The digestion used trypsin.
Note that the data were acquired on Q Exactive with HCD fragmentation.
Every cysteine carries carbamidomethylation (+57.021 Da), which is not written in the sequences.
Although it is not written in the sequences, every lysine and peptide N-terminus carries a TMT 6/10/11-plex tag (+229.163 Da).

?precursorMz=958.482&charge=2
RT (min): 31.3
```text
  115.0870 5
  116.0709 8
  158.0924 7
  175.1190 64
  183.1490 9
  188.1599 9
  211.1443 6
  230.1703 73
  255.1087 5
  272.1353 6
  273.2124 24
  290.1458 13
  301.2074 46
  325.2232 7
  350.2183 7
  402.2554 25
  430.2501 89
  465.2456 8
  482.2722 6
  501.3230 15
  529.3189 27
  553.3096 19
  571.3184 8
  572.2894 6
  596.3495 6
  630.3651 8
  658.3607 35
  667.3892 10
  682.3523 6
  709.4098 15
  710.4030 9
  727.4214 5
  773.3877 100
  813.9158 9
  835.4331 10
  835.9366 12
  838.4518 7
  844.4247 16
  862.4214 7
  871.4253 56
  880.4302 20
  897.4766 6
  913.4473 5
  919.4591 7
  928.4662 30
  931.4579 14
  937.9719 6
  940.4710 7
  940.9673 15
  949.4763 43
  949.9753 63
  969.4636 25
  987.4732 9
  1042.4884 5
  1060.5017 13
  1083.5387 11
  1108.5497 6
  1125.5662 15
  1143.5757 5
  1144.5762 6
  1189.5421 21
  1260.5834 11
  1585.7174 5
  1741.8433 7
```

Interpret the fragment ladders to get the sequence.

The precursor ion at m/z 958.482 carries charge 2+, so its neutral mass is 1914.949 Da.

Beginning at water plus a proton (19.018), read the y ions from the C-terminus:
y1 175.1190: +156.1012 = R
y2 290.1458: +115.0268 = D
y 727.4214: +437.2756 = an unresolved gap
y 1143.5757: +416.1543 = an unresolved gap
Difference between MH+ and the last y ion: 772.38 = an unresolved gap

b ladder (N-terminus first), start = proton (1.007):
b1 301.2074: +300.2001 = A with the terminal +229.16
b2 430.2501: +129.0427 = E
b3 529.3189: +99.0688 = V
b4 658.3607: +129.0418 = E
b5 773.3877: +115.0270 = D
b6 844.4247: +71.0370 = A
b7 931.4579: +87.0332 = S
b8 1060.5017: +129.0438 = E
b9 1189.5421: +129.0404 = E
b10 1260.5834: +71.0413 = A
b 1741.8433: +481.2599 = an unresolved gap
Whole peptide (MH+, less water) minus the last b ion: 156.10 = R

Across the two ladders, b 1260.5834 to the complement of y 290.1458: 366.23 = an unresolved gap

These steps get as far as AEVEDASEEA[366.23]DR, leaving the gaps open.

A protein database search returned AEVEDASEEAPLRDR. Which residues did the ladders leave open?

366.23 = PLR (calculated 366.238)
The peptide's calculated mass is 1914.949 Da.

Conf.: very strong, 99%
Annotated peaks:
175.1190,y1+
290.1458,y2+
727.4214,y6+
1143.5757,y10+
572.2894,y10++
301.2074,b1+
430.2501,b2+
529.3189,b3+
658.3607,b4+
773.3877,b5+
844.4247,b6+
931.4579,b7+
1060.5017,b8+
1189.5421,b9+
1260.5834,b10+
813.9158,b13++
1741.8433,b14+
871.4253,b14++
158.0924,y1-NH3+
272.1353,y2-H2O+
709.4098,y6-H2O+
838.4518,y7-H2O+
1125.5662,y10-H2O+
913.4473,b7-H2O+
1042.4884,b8-H2O+
862.4214,b14-H2O++
273.2124,a1+
402.2554,a2+
501.3230,a3+
630.3651,a4+
949.4763,parent-H2O++
949.9753,parent-NH3++
183.1490,internal PL-CO
211.1443,internal PL
482.2722,internal PLRD
230.1703,tag ion
1144.5762,y10+ isotope